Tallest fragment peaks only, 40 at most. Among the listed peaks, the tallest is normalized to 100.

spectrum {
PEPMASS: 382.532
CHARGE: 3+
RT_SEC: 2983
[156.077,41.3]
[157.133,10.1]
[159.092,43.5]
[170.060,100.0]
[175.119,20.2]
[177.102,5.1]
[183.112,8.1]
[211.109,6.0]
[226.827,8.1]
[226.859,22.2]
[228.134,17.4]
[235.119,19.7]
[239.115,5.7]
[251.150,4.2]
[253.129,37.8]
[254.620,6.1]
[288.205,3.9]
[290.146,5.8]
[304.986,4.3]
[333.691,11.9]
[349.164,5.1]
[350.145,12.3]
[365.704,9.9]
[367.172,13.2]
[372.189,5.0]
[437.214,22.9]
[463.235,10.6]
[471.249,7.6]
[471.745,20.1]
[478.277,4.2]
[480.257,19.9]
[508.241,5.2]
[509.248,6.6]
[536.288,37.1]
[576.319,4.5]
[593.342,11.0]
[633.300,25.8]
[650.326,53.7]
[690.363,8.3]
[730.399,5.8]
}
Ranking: {"WQTHLINPH": 0.99}
Protein: Ribosome-associated factor Y (yfiA, P0AD51)
Species: Escherichia coli
Neutral mass: 1144.574 Da
Order not fixed by the main ion series: W1-T3
Annotated peaks: 156.077 is y1, 253.129 is y2, 367.172 is y3, 480.257 is y4, 593.342 is y5, 730.399 is y6, 365.704 is y6^2, 235.119 is y2-H2O, 349.164 is y3-H2O, 350.145 is y3-NH3, 463.235 is y4-NH3, 576.319 is y5-NH3, 471.249 is y8-H2O^2, 471.745 is y8-NH3^2, 478.277 is int HLIN, 159.092 is W immonium

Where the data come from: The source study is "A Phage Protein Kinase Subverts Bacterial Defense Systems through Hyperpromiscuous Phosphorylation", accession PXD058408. The origin of the sample is Escherichia coli. The digest was prepared with trypsin. Fragmentation mode: HCD.